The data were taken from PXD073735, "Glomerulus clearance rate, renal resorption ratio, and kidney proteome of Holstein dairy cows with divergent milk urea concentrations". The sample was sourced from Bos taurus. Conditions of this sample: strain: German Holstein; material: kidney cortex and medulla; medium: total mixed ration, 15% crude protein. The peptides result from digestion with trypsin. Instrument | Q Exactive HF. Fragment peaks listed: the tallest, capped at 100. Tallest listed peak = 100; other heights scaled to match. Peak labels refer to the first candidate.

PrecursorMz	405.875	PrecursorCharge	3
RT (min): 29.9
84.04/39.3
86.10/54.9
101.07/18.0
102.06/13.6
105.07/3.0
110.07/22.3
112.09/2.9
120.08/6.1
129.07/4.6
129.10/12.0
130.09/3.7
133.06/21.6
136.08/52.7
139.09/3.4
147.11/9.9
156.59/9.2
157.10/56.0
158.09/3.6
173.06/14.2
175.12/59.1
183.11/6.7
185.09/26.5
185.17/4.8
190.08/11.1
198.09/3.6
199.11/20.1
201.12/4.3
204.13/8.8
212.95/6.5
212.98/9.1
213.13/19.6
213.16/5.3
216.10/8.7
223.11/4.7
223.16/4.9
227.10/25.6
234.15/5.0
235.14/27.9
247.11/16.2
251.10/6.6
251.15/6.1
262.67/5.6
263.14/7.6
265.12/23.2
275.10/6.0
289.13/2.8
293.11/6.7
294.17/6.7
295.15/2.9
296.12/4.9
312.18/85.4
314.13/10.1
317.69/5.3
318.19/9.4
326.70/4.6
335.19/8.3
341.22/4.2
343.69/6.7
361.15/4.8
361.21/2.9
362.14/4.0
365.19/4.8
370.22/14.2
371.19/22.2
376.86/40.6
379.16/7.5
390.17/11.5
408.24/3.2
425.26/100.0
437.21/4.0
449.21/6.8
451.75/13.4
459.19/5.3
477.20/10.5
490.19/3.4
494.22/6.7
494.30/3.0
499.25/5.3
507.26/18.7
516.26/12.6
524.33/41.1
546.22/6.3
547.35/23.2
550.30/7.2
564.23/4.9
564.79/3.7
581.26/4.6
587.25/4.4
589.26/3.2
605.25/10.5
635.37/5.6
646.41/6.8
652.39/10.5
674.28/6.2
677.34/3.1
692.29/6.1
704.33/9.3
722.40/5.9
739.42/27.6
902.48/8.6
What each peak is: y1+ = 175.12 | y2+ = 312.18 | y2++ = 156.59 | y3+ = 425.26 | y3++ = 213.13 | y4+ = 524.33 | y4++ = 262.67 | y5+ = 652.39 | y5++ = 326.70 | y6+ = 739.42 | y6++ = 370.22 | y7+ = 902.48 | y7++ = 451.75 | y8++ = 516.26 | y9++ = 564.79 | y9+++ = 376.86 | b2+ = 185.09 | b3+ = 314.13 | b4+ = 477.20 | b5+ = 564.23 | b6+ = 692.29 | y1-NH3+ = 158.09 | y2-H2O+ = 294.17 | y2-NH3+ = 295.15 | y3-NH3+ = 408.24 | y5-NH3+ = 635.37 | y5-NH3++ = 318.19 | y6-NH3+ = 722.40 | y6-H2O++ = 361.21 | y8-H2O++ = 507.26 | b3-H2O+ = 296.12 | b4-H2O+ = 459.19 | b5-H2O+ = 546.22 | b6-H2O+ = 674.28 | a2+ = 157.10 | a4+ = 449.21 | int(VI-CO) = 185.17 | int(SQ-H2O) = 198.09 | int(PQ(deam)-CO) = 199.11 | int(VI) = 213.16 | int(SQ) = 216.10 | int(YS-CO) = 223.11 | int(IH-CO) = 223.16 | int(PQ(deam)) = 227.10 | int(YS) = 251.10 | int(IH) = 251.15 | int(Q(deam)Y-CO) = 265.12 | int(Q(deam)Y) = 293.11 | int(QVI) = 341.22 | int(YSQ-H2O) = 361.15 | int(YSQ) = 379.16 | int(PQ(deam)Y) = 390.17 | int(PQ(deam)YSQ) = 605.25 | int(PQ(deam)YSQV) = 704.33 | imm Q-NH3 = 84.04 | imm L/I = 86.10 | imm Q = 101.07 | imm H = 110.07 | imm R-NH3 = 112.09 | imm Y = 136.08
Best match: SPQ(deam)YSQVIHR [secure, 99%]
Elemental formula: C53H82N16O17 | Calculated mass: 1214.6044 Da | Cleavages seen: 9 of 9 | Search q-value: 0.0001 | Source protein: Methanethiol oxidase (SELENBP1, Q2KJ32) | Protein's organism: Bos taurus | Neutral mass: 1214.603 Da | Order taken from the database: none